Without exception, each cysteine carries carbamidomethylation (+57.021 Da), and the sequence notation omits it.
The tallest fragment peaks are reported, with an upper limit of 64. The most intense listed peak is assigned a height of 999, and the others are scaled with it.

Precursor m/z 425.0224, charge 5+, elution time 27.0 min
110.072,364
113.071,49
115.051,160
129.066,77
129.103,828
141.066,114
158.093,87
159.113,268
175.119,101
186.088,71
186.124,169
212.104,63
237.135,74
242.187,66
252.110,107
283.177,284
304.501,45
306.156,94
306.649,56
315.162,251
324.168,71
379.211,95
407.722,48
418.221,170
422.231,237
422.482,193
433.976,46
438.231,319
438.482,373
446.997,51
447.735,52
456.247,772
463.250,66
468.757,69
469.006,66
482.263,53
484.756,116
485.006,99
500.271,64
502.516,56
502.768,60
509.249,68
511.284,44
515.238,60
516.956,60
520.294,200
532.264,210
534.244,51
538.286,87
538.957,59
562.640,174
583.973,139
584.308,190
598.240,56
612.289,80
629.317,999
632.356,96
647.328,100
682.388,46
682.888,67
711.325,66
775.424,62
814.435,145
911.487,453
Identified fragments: y1 175.119, y3 418.221, y4 532.264, y5 629.317, y5^2+ 315.162, y6^2+ 379.211, y7 814.435, y7^2+ 407.722, y8 911.487, y8^2+ 456.247, y8^3+ 304.501, y9^2+ 520.294, y13^3+ 500.271, y14^3+ 538.286, y15^3+ 583.973, b2 115.051, b3 186.088, b6 509.249, y4-17 515.238, y5-17 612.289, y5-17^2+ 306.649, y8-17^2+ 447.735, y11-17^2+ 632.356, a3 158.093, int. GA 129.066, int. GK 186.124, int. PN 212.104, int. VH 237.135, int. LK 242.187, int. HN 252.110, int. KPG 283.177, int. SVH-18 306.156, int. SVH 324.168, imm. H 110.072, y15^3+ 13C 584.308
Proposed peptide: GGASVHNAM[+15.9949]QLKPGKPNGWR
Certainty: very high, 99%
Precursor mass error: +2.7 ppm; Share of listed intensity explained: 61%; Backbone bonds with an ion: 13 of 19; Precursor neutral mass: 2120.076 Da; Residues whose order the peaks leave open: S4-V5, A8-L11, G18-W19

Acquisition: The sample was taken from Homo sapiens. Fragmentation | HCD.